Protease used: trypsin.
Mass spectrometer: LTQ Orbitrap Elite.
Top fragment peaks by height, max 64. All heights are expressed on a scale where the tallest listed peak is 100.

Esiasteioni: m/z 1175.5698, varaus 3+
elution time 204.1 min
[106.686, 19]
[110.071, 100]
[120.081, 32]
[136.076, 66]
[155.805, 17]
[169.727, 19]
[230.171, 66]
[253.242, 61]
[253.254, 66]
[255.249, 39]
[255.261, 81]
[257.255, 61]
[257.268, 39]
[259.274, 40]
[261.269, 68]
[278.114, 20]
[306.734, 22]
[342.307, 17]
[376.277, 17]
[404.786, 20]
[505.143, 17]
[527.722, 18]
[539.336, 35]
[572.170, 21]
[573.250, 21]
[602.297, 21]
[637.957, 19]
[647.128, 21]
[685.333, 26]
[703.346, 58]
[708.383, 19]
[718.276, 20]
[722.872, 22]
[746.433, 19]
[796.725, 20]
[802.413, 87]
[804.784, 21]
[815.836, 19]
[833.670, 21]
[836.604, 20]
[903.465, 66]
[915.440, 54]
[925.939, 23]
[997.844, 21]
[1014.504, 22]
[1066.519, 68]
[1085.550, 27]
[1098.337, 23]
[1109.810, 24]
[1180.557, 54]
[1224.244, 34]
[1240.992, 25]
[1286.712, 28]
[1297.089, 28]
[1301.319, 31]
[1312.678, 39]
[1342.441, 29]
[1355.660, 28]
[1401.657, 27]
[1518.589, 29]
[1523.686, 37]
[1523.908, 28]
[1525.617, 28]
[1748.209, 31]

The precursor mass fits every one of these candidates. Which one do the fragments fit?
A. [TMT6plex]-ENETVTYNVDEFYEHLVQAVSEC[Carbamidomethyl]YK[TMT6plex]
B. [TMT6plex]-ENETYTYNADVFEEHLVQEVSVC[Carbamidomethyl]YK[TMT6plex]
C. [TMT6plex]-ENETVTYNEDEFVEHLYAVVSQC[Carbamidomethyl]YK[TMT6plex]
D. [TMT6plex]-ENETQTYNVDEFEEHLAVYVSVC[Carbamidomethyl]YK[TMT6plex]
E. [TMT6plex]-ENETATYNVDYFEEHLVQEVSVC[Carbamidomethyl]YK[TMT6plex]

It is A, [TMT6plex]-ENETVTYNVDEFYEHLVQAVSEC[Carbamidomethyl]YK[TMT6plex]. How many b and y ions does each candidate match? 13 for A, 4 for B, 8 for C, 4 for D and 4 for E.

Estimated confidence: 99%
Peak assignments:
110.07 → imm. H
120.08 → imm. F
136.08 → imm. Y
230.17 → intact tag
376.28 → y1
539.34 → y2
602.30 → b3
685.33 → b4-H2O
703.35 → b4
802.41 → b5
903.47 → b6
915.44 → y5
1014.50 → y6
1066.52 → b7
1085.55 → y7
1180.56 → b8
1312.68 → y9
1523.69 → b11